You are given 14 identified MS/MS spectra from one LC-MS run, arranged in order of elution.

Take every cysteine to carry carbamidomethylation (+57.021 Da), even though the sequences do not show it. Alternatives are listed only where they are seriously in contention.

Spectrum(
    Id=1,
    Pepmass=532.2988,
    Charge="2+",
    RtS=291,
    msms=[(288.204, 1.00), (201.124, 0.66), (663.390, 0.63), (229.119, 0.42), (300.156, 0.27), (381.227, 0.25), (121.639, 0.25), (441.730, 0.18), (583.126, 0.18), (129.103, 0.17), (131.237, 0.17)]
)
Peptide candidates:
  DIATPGKPHK - probable
Interpreted peaks: 129.103 = y1-18; 201.124 = a2; 229.119 = b2; 300.156 = b3; 381.227 = y3; 663.390 = y6

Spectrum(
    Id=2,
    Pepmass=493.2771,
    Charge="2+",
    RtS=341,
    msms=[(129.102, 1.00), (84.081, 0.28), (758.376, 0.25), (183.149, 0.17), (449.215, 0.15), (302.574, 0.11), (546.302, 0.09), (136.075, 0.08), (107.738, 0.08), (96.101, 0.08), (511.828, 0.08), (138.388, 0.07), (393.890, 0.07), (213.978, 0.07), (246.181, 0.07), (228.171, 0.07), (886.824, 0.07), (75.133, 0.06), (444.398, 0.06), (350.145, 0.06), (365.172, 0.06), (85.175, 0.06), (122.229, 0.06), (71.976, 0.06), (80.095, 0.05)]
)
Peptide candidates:
  KVPDHVYK - probable
Interpreted peaks: 84.081 = immonium K-17; 129.102 = y1-18; 136.075 = immonium Y; 228.171 = b2; 546.302 = y4; 758.376 = y6

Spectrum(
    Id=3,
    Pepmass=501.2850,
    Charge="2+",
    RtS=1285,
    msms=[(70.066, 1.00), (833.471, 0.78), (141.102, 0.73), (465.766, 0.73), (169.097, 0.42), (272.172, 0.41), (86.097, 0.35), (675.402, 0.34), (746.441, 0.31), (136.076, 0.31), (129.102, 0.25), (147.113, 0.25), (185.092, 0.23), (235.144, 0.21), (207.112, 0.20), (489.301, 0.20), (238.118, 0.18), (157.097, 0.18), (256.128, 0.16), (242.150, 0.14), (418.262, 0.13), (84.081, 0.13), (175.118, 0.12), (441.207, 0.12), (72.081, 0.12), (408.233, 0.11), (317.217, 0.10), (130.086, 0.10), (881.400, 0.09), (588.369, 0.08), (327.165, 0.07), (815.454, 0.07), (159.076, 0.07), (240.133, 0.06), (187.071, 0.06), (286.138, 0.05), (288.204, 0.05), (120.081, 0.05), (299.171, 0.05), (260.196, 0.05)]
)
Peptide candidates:
  APSASVATGLK - secure
Interpreted peaks: 70.066 = immonium P; 72.081 = immonium V; 84.081 = immonium K-17; 86.097 = immonium L/I; 129.102 = y1-18; 130.086 = y1-17; 141.102 = a2; 147.113 = y1; 157.097 = PS-28 internal; 159.076 = SA internal; 169.097 = b2; 185.092 = PS internal; 238.118 = b3-18; 256.128 = b3; 260.196 = y2; 299.171 = a4; 317.217 = y3; 327.165 = b4; 408.233 = y9-18(2+); 418.262 = y4; 465.766 = y10(2+); 489.301 = y5; 588.369 = y6; 675.402 = y7; 746.441 = y8; 815.454 = y9-18; 833.471 = y9

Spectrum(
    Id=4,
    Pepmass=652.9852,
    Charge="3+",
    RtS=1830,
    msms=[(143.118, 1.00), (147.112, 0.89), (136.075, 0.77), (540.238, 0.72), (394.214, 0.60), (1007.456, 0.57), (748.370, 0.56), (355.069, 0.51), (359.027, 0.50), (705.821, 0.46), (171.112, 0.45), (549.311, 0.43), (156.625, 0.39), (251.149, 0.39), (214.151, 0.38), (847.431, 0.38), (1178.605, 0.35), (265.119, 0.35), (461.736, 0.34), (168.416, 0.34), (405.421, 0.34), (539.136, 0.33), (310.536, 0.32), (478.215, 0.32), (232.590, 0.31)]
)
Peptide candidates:
  GIQHIHTYCVDNCLVK - probable
Interpreted peaks: 136.075 = immonium Y; 143.118 = a2; 147.112 = y1; 171.112 = b2; 251.149 = HI internal; 265.119 = TY internal; 394.214 = b7(2+); 549.311 = b5; 748.370 = y6; 847.431 = y7; 1007.456 = y8

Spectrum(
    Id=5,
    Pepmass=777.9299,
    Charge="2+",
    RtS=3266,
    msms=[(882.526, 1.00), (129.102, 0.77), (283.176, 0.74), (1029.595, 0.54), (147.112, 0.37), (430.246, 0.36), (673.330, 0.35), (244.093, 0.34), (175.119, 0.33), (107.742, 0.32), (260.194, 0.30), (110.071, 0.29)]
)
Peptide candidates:
  ENPGKFPSPLLDIK - probable
Interpreted peaks: 129.102 = y1-18; 147.112 = y1; 244.093 = b2; 260.194 = y2; 283.176 = PGK internal; 430.246 = PGKF internal; 673.330 = b6; 882.526 = y8; 1029.595 = y9

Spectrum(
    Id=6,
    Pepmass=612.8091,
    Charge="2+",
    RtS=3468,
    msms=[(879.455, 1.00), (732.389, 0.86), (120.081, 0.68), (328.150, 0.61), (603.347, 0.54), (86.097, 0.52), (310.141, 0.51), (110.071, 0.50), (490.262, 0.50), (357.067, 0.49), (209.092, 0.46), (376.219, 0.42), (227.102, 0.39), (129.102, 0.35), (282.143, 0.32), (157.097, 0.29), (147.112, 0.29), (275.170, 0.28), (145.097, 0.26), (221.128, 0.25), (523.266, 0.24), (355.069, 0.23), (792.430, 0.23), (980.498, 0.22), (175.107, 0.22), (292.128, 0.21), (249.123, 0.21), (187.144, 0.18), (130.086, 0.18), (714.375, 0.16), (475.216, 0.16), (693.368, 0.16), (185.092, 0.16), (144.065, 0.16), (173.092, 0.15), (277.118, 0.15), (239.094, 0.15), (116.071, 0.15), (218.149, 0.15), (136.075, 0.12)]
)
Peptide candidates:
  (ac)-TTTFELNTGAK - secure
Interpreted peaks: 86.097 = immonium L/I; 116.071 = a1; 120.081 = immonium F; 129.102 = y1-18; 130.086 = y1-17; 144.065 = b1; 147.112 = y1; 218.149 = y2; 221.128 = TF-28 internal; 227.102 = b2-18; 249.123 = TF internal; 275.170 = y3; 277.118 = FE internal; 328.150 = b3-18; 376.219 = y4; 475.216 = b4-18; 490.262 = y5; 603.347 = y6; 714.375 = y7-18; 732.389 = y7; 879.455 = y8; 980.498 = y9

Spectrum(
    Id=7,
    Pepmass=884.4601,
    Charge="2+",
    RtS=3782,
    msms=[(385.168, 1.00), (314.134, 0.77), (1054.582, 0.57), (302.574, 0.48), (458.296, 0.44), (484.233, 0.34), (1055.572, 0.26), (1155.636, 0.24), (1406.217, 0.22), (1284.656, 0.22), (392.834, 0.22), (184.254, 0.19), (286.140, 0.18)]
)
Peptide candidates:
  (ac)-GDVAVETPANNVTPLTK - probable
Interpreted peaks: 286.140 = a3; 314.134 = b3; 385.168 = b4; 458.296 = y4; 484.233 = b5; 1054.582 = y10; 1155.636 = y11; 1284.656 = y12

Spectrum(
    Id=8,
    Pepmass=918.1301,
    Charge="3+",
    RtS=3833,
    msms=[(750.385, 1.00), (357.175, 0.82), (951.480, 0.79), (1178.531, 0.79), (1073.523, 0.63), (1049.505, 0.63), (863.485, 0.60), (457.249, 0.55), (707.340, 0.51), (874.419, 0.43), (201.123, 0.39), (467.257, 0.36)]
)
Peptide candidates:
  VEQLHPFPWAQLKENLDSYPNAR - probable
Interpreted peaks: 201.123 = a2; 357.175 = b3; 457.249 = y4; 707.340 = y6; 951.480 = y16(2+); 1049.505 = y9; 1073.523 = y18(2+); 1178.531 = y10

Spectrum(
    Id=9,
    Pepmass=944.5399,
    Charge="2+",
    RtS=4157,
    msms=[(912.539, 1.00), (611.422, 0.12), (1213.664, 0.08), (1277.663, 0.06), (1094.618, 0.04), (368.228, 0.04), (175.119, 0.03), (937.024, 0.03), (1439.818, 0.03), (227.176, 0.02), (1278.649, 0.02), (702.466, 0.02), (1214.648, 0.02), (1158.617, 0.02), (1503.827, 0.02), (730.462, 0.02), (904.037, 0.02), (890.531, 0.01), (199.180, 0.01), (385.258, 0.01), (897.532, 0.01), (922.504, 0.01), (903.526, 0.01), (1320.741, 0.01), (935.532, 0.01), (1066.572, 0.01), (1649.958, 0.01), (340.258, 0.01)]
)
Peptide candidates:
  LIIFSRPM(ox)STDLLPIR - probable
Interpreted peaks: 175.119 = y1; 199.180 = a2; 227.176 = b2; 340.258 = b3; 368.228 = y3-17; 385.258 = y3; 611.422 = y5; 702.466 = a6; 730.462 = b6; 912.539 = parent-64(2+); 935.532 = parent-18(2+); 1094.618 = y10-64; 1158.617 = y10; 1213.664 = b11-64; 1277.663 = b11; 1439.818 = b13-64; 1503.827 = b13; 1649.958 = b15-64

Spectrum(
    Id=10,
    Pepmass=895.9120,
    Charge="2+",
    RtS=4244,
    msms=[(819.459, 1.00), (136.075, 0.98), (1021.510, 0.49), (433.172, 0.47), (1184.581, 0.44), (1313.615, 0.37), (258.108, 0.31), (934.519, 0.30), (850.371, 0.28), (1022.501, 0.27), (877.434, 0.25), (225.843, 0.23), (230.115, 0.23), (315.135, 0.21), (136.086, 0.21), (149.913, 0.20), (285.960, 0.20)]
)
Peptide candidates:
  QEGYEYSDPITDFVK - probable
Interpreted peaks: 136.075 = immonium Y; 230.115 = a2; 258.108 = b2; 315.135 = b3; 819.459 = y7; 1021.510 = y9; 1184.581 = y10; 1313.615 = y11

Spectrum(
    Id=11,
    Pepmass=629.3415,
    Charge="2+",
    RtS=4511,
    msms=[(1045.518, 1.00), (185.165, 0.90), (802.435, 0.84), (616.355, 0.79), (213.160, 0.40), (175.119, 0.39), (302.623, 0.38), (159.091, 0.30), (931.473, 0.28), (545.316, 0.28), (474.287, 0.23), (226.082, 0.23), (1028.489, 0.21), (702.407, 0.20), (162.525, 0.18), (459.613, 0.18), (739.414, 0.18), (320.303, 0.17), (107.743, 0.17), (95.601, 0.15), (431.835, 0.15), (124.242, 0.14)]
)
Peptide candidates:
  VLNEWAAWIR - secure
Interpreted peaks: 159.091 = immonium W; 175.119 = y1; 185.165 = a2; 213.160 = b2; 474.287 = y3; 545.316 = y4; 616.355 = y5; 802.435 = y6; 931.473 = y7; 1028.489 = y8-17; 1045.518 = y8

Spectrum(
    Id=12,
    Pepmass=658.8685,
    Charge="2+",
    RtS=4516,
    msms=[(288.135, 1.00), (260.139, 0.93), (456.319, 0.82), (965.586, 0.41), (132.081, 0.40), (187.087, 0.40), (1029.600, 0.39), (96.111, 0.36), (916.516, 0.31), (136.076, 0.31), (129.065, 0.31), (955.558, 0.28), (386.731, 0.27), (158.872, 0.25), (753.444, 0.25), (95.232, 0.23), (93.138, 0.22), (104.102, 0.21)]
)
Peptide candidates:
  TWLVDM(ox)VPVLK - probable
Interpreted peaks: 260.139 = a2; 288.135 = b2; 456.319 = y4; 916.516 = y8; 1029.600 = y9

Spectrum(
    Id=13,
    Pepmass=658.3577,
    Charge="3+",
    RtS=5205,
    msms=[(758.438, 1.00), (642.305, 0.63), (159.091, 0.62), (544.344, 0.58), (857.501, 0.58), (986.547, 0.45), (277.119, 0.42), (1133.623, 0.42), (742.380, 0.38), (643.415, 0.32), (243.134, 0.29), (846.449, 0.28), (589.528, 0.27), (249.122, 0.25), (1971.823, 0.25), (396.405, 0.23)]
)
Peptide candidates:
  AGEAALEVVFEVDVNGILK - probable
Interpreted peaks: 243.134 = LE internal; 249.122 = FE-28 internal; 277.119 = FE internal; 544.344 = y5; 642.305 = b7; 643.415 = y6; 758.438 = y7; 857.501 = y8; 986.547 = y9; 1133.623 = y10

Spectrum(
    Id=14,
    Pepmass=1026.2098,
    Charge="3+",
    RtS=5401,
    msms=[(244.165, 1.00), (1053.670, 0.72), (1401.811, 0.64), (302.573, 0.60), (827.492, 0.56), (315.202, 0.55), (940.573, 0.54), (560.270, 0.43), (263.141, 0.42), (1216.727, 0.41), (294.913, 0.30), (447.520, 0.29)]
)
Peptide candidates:
  YVESVIDEEAPASTALGQYLLNTLALAPK - probable
Interpreted peaks: 244.165 = y2; 263.141 = b2; 315.202 = y3; 560.270 = b5-18; 827.492 = y8; 940.573 = y9; 1053.670 = y10; 1216.727 = y11; 1401.811 = y13

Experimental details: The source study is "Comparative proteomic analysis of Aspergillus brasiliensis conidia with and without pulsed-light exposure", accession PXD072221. The sample comes from Aspergillus brasiliensis CBS 101740. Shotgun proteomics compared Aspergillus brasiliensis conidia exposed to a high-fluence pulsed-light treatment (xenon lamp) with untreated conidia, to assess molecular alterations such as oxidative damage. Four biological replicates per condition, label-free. Recorded for this sample: strain: CBS 101740; material: conidia; treatment: untreated control; dose: 0 J/cm2. The proteins were cleaved with trypsin. Acquisition instrument: Q Exactive HF.